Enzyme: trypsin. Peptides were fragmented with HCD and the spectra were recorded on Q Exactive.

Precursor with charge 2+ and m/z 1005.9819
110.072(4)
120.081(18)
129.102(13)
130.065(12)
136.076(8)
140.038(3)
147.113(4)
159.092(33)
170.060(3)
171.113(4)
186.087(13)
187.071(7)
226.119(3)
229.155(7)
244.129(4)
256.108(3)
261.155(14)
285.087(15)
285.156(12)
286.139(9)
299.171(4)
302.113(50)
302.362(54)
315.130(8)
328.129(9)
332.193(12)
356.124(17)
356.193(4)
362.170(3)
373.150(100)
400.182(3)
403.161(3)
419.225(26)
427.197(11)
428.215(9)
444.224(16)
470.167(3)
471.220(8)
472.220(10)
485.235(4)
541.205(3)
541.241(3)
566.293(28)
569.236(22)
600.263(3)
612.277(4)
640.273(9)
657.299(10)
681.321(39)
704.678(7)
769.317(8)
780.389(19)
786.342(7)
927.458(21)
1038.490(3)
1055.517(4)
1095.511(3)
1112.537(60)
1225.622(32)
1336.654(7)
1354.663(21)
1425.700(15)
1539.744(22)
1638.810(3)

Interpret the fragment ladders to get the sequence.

Precursor at m/z 1005.9819 and 2+, hence neutral mass 2009.949 Da.

Stepping through the y ions from the C-terminus, beginning from water plus a proton (19.018):
y1 147.113: +128.095 = K
y2 261.155: +114.042 = N
y3 332.193: +71.038 = A
y4 419.225: +87.032 = S
y5 566.293: +147.068 = F
y6 681.321: +115.028 = D
y7 780.389: +99.068 = V
y8 927.458: +147.069 = F
y9 1055.517: +128.059 = Q
y10 1112.537: +57.020 = G
y11 1225.622: +113.085 = L/I
y12 1354.663: +129.041 = E
y13 1425.700: +71.037 = A
y14 1539.744: +114.044 = N
y15 1638.810: +99.066 = V
Intact peptide (MH+) less the final y ion: 372.15 = maybe W + W

b ions in order from the N-terminus, measured from a proton (1.007):
b2 302.113: +301.106 = a gap that may be D + W (this step gives no order)
b3 373.150: +71.037 = A
b4 472.220: +99.070 = V
b6 657.299: +185.079 = a gap that may be A + N, or G + Q (this step gives no order)
b7 786.342: +129.043 = E

From these steps alone: <gap 301.106>AVNAELGQFVDFSANK. L is written for L/I.

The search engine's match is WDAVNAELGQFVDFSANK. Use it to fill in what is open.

- WD: calculated 301.106, observed 301.106
The whole peptide comes to 2009.948 Da, against 2009.949 measured.

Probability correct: 0.99
Assigned peaks: 120.081 Imm-F, 129.102 y1-H2O, 147.113 y1, 159.092 Imm-W, 171.113 int. AV, 186.087 int. NA, 187.071 int. DA, 244.129 y2-NH3, 261.155 y2, 285.156 int. AVN, 286.139 int. DAV, 299.171 int. LGQ, 302.113 b2, 315.130 int. NAE, 332.193 y3, 356.193 int. AVNA, 362.170 int. FVD, 373.150 b3, 400.182 int. DAVN, 419.225 y4, 428.215 int. NAEL, 444.224 a4, 472.220 b4, 566.293 y5, 569.236 b5-NH3, 640.273 b6-NH3, 657.299 b6, 681.321 y6, 769.317 b7-NH3, 780.389 y7, 786.342 b7, 927.458 y8, 1038.490 y9-NH3, 1055.517 y9, 1095.511 y10-NH3, 1112.537 y10, 1225.622 y11, 1336.654 y12-H2O, 1354.663 y12, 1425.700 y13, 1539.744 y14, 1638.810 y15